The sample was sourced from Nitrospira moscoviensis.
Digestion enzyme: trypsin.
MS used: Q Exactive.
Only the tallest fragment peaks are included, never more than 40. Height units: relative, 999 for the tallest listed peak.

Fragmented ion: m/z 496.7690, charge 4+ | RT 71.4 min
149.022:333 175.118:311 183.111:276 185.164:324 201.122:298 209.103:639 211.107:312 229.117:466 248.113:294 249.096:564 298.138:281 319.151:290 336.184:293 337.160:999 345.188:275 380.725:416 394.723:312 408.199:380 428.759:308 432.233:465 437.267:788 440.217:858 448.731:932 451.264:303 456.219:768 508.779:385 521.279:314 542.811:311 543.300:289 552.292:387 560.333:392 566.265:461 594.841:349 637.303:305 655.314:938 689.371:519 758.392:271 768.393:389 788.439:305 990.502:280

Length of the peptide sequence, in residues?
Residue count: 18.

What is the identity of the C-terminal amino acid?
A (alanine).

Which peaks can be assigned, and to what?
456.219 = y_5, 655.314 = y_7, 768.393 = y_8, 432.233 = b_3, 560.333 = b_4, 689.371 = b_5, 345.188 = b_5^2, 788.439 = b_6, 394.723 = b_6^2, 451.264 = b_7^2, 508.779 = b_8^2, 552.292 = b_9^2, 566.265 = y_6-H2O, 637.303 = y_7-H2O, 319.151 = y_7-H2O^2, 543.300 = b_4-NH3, 336.184 = b_5-H2O^2, 183.111 = SL-H2O internal, 201.122 = SL internal, 209.103 = HA internal, 211.107 = EV-H2O internal, 229.117 = EV internal, 337.160 = AQH internal, 408.199 = AQHA internal

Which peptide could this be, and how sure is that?
1. RQFKEVIDSLLAQHAGTA [99%]

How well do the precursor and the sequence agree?
Theory gives m/z 496.7707; the error is then -3.5 ppm.

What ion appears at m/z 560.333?
The identity of the m/z 560.333 peak is b_4: the first 4 residues (RQFK), charge 1+.

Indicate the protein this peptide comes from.
Thioredoxin (trxA, A0A0K2GBA9), residues 115 to 132.

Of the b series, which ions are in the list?
b3, b4, b5, b6, b7, b8 and b9.